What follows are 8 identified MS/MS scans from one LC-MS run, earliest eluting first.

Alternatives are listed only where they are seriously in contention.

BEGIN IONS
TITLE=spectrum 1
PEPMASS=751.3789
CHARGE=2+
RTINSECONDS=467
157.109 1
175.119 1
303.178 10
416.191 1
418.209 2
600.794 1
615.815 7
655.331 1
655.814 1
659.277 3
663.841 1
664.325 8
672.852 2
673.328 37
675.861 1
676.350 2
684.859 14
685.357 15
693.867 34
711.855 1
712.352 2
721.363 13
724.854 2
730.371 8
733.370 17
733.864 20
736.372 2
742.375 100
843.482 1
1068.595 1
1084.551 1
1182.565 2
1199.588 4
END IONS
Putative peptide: DGSRNEVAVRDGAR
Conf.: 0.90
Not ruled out: none in contention
Mods: none
Monoisotopic mass: 1500.7393 Da
Neutral mass: 1500.743 Da
What each peak is: 175.119 (y1), 303.178 (y3), 418.209 (y4), 843.482 (y8), 693.867 (y13²⁺), 416.191 (b4), 659.277 (b6), 1084.551 (b10), 1199.588 (b11), 664.325 (b13²⁺), 157.109 (y1-H2O), 684.859 (y13-H2O²⁺), 685.357 (y13-NH3²⁺), 1182.565 (b11-NH3), 655.814 (b13-NH3²⁺), 742.375 (precursor-H2O²⁺)

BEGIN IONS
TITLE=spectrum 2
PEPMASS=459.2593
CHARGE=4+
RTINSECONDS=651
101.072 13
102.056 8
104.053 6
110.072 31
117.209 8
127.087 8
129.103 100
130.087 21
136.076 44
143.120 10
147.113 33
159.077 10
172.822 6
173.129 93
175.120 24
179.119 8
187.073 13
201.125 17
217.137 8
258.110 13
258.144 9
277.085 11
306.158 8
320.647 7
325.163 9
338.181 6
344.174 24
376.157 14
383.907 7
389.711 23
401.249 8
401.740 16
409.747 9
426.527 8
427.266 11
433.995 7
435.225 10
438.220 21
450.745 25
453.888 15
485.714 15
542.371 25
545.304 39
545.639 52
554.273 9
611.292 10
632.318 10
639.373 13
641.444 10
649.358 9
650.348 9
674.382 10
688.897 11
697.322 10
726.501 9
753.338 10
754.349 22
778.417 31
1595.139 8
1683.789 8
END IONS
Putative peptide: TVGEAVKSGKVPNEYKK
Conf.: 0.90
Not ruled out: none in contention
Mods: none
Monoisotopic mass: 1832.9996 Da
Neutral mass: 1833.008 Da
What each peak is: 147.113 (y1), 778.417 (y6), 389.711 (y6²⁺), 639.373 (y11²⁺), 688.897 (y12²⁺), 545.304 (y15³⁺), 433.995 (y16⁴⁺), 201.125 (b2), 258.144 (b3), 129.103 (y1-H2O), 130.087 (y1-NH3), 173.129 (a2), 258.110 (internal-GEA), 102.056 (immonium E), 136.076 (immonium Y), 545.639 (y15³⁺ isotope)

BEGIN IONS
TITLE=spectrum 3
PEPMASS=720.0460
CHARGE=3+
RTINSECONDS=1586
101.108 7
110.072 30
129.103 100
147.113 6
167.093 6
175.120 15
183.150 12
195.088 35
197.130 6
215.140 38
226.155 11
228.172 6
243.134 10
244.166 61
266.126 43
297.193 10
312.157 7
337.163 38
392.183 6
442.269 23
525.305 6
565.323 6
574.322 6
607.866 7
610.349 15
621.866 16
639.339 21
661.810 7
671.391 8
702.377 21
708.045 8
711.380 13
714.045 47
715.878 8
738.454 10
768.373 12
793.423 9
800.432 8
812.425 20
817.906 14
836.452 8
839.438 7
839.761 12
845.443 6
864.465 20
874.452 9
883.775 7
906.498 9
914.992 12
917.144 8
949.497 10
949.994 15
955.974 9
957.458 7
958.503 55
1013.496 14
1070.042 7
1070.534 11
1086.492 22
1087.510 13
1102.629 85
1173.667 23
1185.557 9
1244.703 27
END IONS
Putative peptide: EISTGAQNDLERATEIVRR
Conf.: 0.90
Not ruled out: none in contention
Mods: none
Monoisotopic mass: 2157.1138 Da
Neutral mass: 2157.116 Da
What each peak is: 175.120 (y1), 565.323 (y9²⁺), 621.866 (y10²⁺), 800.432 (y13²⁺), 864.465 (y15²⁺), 914.992 (y16²⁺), 958.503 (y17²⁺), 639.339 (y17³⁺), 243.134 (b2), 949.497 (y17-H2O²⁺), 949.994 (y17-NH3²⁺), 312.157 (b3-H2O), 215.140 (a2), 714.045 (precursor-H2O³⁺)
Likely co-fragmented peptide: KVVDPAKIDYLVVNHVEMDHSGSVPK (4+, m/z 719.88): 147.113 (y1), 228.172 (b2), 244.166 (y2), 442.269 (b4), 574.322 (y6), 711.380 (y7), 738.454 (b7), 1086.492 (y10), 1185.557 (y11)

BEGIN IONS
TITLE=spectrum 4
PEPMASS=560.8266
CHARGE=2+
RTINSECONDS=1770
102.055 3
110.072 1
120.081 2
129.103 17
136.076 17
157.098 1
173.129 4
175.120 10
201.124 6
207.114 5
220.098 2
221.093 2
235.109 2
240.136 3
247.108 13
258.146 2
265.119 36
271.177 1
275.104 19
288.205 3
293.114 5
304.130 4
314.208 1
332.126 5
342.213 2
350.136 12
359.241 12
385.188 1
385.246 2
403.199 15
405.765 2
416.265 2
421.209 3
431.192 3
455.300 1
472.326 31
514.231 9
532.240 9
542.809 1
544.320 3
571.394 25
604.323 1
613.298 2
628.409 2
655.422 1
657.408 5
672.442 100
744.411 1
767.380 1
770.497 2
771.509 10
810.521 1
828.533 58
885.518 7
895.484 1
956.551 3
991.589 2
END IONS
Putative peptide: EYGVTVLAIR
Conf.: 0.99
Not ruled out: none in contention
Mods: none
Monoisotopic mass: 1119.6288 Da
Neutral mass: 1119.639 Da
What each peak is: 175.120 (y1), 288.205 (y2), 359.241 (y3), 472.326 (y4), 571.394 (y5), 672.442 (y6), 771.509 (y7), 828.533 (y8), 991.589 (y9), 293.114 (b2), 350.136 (b3), 271.177 (y2-NH3), 342.213 (y3-NH3), 455.300 (y4-NH3), 655.422 (y6-NH3), 810.521 (y8-H2O), 405.765 (y8-H2O²⁺), 275.104 (b2-H2O), 332.126 (b3-H2O), 431.192 (b4-H2O), 532.240 (b5-H2O), 102.055 (a1), 265.119 (a2), 129.103 (internal-GV-CO), 157.098 (internal-GV), 173.129 (internal-VT-CO), 201.124 (internal-VT), 221.093 (internal-YG), 240.136 (internal-GVT-H2O), 258.146 (internal-GVT), 314.208 (internal-TVL), 385.246 (internal-TVLA), 421.209 (internal-YGVT), 136.076 (immonium Y)

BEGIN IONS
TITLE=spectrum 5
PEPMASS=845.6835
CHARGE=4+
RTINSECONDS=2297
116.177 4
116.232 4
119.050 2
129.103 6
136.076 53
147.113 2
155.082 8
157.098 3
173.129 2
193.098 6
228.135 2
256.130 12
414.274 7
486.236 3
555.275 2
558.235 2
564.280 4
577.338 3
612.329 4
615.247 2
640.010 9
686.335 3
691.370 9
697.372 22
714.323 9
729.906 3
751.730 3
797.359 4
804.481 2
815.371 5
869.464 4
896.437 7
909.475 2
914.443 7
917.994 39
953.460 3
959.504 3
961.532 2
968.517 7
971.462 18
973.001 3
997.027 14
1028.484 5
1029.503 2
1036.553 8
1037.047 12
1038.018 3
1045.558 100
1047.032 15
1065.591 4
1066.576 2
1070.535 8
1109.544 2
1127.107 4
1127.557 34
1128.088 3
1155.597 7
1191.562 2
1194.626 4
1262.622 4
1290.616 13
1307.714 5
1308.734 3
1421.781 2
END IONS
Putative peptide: GAYEHGVTVGVGYPGTPSTEILENFARYPGIK
Conf.: 0.99
Not ruled out: none in contention
Mods: none
Monoisotopic mass: 3378.6885 Da
Neutral mass: 3378.705 Da
What each peak is: 147.113 (y1), 414.274 (y4), 577.338 (y5), 804.481 (y7), 1065.591 (y9), 1194.626 (y10), 1307.714 (y11), 869.464 (y15²⁺), 917.994 (y16²⁺), 612.329 (y16³⁺), 968.517 (y17²⁺), 997.027 (y18²⁺), 1045.558 (y19²⁺), 697.372 (y19³⁺), 751.730 (y20³⁺), 1155.597 (y21²⁺), 558.235 (b5), 615.247 (b6), 714.323 (b7), 815.371 (b8), 914.443 (b9), 971.462 (b10), 486.236 (b10²⁺), 1070.535 (b11), 1127.557 (b12), 564.280 (b12²⁺), 1290.616 (b13), 129.103 (y1-H2O), 909.475 (y16-NH3²⁺), 959.504 (y17-H2O²⁺), 1036.553 (y19-H2O²⁺), 1037.047 (y19-NH3²⁺), 797.359 (b8-H2O), 896.437 (b9-H2O), 953.460 (b10-H2O), 1109.544 (b12-H2O), 555.275 (b12-H2O²⁺), 1262.622 (a13), 155.082 (internal-PG), 157.098 (internal-GV), 256.130 (internal-PGT), 136.076 (immonium Y)

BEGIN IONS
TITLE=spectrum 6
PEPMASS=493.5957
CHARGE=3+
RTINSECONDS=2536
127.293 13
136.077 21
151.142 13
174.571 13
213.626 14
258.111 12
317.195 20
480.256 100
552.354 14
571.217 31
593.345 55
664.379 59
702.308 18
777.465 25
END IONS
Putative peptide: EMAQELLALYAAR
Conf.: 0.90
Not ruled out: none in contention
Mods: none
Monoisotopic mass: 1477.7599 Da
Neutral mass: 1477.765 Da
What each peak is: 317.195 (y3), 480.256 (y4), 593.345 (y5), 664.379 (y6), 777.465 (y7), 702.308 (b6), 571.217 (b5-H2O), 258.111 (internal-QE), 136.077 (immonium Y)

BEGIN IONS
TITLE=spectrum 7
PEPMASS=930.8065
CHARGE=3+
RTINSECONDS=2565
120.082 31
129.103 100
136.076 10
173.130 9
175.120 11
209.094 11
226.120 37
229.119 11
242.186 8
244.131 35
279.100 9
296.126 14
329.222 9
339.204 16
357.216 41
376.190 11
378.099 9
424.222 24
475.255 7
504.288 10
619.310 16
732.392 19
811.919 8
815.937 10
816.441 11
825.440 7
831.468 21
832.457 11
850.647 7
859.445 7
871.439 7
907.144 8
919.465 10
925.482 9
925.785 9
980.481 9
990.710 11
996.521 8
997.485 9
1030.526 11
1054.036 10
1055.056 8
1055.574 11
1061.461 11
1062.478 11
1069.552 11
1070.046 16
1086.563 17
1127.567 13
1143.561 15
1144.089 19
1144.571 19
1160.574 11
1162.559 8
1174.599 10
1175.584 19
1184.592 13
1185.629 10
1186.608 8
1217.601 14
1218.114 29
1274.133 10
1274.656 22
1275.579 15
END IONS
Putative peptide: DKIFDLVVEKQSIDVM[Oxidation]DDFLKNY
Conf.: 0.99
Not ruled out: none in contention
Mods: oxidation on M16
Monoisotopic mass: 2789.3833 Da
Neutral mass: 2789.398 Da
What each peak is: 296.126 (y2), 424.222 (y3), 1061.461 (y8), 1275.579 (y10), 980.481 (y16²⁺), 1086.563 (y18²⁺), 1144.089 (y19²⁺), 1217.601 (y20²⁺), 1274.133 (y21²⁺), 244.131 (b2), 357.216 (b3), 504.288 (b4), 619.310 (b5), 732.392 (b6), 831.468 (b7), 815.937 (b14²⁺), 996.521 (b17²⁺), 1054.036 (b18²⁺), 1127.567 (b19²⁺), 279.100 (y2-NH3), 226.120 (b2-H2O), 339.204 (b3-H2O), 1175.584 (b20-NH3²⁺), 329.222 (a3), 229.119 (internal-DL), 242.186 (internal-KI), 376.190 (internal-IFD), 378.099 (internal-M[Oxidation]DD), 120.082 (immonium F), 136.076 (immonium Y), 816.441 (b14²⁺ isotope)

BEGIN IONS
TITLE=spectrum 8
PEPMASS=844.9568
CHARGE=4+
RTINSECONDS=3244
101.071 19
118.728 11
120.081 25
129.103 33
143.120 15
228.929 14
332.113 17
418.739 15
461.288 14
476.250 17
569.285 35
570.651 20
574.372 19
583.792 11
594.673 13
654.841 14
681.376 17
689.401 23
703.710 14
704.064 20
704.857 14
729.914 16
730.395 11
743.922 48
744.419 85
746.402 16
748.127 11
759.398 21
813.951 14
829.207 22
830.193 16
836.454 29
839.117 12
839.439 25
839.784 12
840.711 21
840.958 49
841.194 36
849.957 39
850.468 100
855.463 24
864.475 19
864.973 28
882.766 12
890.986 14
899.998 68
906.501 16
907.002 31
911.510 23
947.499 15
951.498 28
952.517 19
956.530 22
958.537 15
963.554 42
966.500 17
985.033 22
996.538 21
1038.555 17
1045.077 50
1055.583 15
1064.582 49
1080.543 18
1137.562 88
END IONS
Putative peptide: M[Oxidation]DKILANEEIRALITALGTGIGEDFDLSKAR
Conf.: 0.90
Not ruled out: none in contention
Mods: oxidation on M1
Monoisotopic mass: 3375.7708 Da
Neutral mass: 3375.798 Da
What each peak is: 461.288 (y4), 574.372 (y5), 689.401 (y6), 836.454 (y7), 418.739 (y7²⁺), 951.498 (y8), 476.250 (y8²⁺), 1080.543 (y9), 1137.562 (y10), 569.285 (y10²⁺), 704.857 (y13²⁺), 958.537 (y27³⁺), 813.951 (b14²⁺), 864.475 (b15²⁺), 899.998 (b16²⁺), 956.530 (b17²⁺), 985.033 (b18²⁺), 855.463 (b15-H2O²⁺), 890.986 (b16-H2O²⁺), 1055.583 (b20-NH3²⁺), 840.711 (precursor-NH3⁴⁺), 120.081 (immonium F), 840.958 (precursor-NH3⁴⁺ isotope), 864.973 (b15²⁺ isotope)

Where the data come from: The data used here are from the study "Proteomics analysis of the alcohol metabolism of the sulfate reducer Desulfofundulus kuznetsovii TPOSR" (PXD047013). The specimen is from Desulfofundulus sp. TPOSR. Recorded for this sample: strain: TPOSR (DSM 110707); genome: GCF_011393055.1; material: cells; treatment: lactate (20 mM) as electron donor; time: mid-exponential phase. The protein sample was treated with trypsin for digestion. Note that the data were acquired on Orbitrap Exploris 480 with HCD fragmentation.